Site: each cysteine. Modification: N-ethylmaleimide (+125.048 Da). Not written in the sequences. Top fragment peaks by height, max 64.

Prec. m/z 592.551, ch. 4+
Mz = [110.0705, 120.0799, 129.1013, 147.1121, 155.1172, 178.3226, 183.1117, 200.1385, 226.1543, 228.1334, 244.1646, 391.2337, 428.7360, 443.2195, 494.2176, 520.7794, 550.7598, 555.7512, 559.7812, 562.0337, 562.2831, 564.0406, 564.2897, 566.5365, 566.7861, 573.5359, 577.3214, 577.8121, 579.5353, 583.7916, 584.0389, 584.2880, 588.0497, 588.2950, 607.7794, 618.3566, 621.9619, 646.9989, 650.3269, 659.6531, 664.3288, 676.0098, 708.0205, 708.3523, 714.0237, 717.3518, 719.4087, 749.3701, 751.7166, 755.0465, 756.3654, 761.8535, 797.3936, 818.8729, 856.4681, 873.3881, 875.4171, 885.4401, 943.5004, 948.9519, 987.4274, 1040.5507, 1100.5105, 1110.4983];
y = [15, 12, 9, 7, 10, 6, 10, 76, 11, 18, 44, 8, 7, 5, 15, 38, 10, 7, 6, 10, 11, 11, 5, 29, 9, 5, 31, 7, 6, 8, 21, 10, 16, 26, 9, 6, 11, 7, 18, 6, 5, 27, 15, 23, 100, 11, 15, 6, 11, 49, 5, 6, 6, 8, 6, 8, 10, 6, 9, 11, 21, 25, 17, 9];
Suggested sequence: NLNSYHRVDDIPSHTNIFPK, 99%
Elemental formula: C105H159N31O32; Monoisotopic mass: 2366.1767 Da; Intensity explained: 62%; Backbone bonds with an ion: 15 of 19; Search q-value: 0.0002; Neutral mass: 2366.175 Da; Stretches of unproven order: Y5-R7, V8-D10
What each peak is: {"110.0705": "immonium H", "120.0799": "immonium F", "129.1013": "y1-H2O", "147.1121": "y1", "200.1385": "a2", "226.1543": "y2-H2O", "228.1334": "b2", "244.1646": "y2", "391.2337": "y3", "428.7360": "y7 2+", "443.2195": "b7 2+", "520.7794": "y9 2+", "564.0406": "y19 4+", "564.2897": "y19 4+ M+1", "577.3214": "y10 2+", "588.0497": "prec-H2O 4+", "588.2950": "prec-NH3 4+", "607.7794": "b10 2+", "618.3566": "y5", "621.9619": "b16 3+", "646.9989": "y16 3+", "650.3269": "int. PSHTNI", "659.6531": "b17 3+", "664.3288": "b11 2+", "676.0098": "y17 3+", "714.0237": "y18 3+", "719.4087": "y6", "751.7166": "y19 3+", "756.3654": "b13 2+", "856.4681": "y7", "875.4171": "b15 2+", "885.4401": "b7", "943.5004": "y8", "1040.5507": "y9"}

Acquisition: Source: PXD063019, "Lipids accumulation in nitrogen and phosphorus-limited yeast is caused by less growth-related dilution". The study covers Yarrowia lipolytica and Rhodotorula toruloides. Recorded for this sample: strain: IFO0880; material: cells; method: label-free data-dependent acquisition, Orbitrap Fusion Lumos. enzyme=trypsin. The fragmentation method was HCD.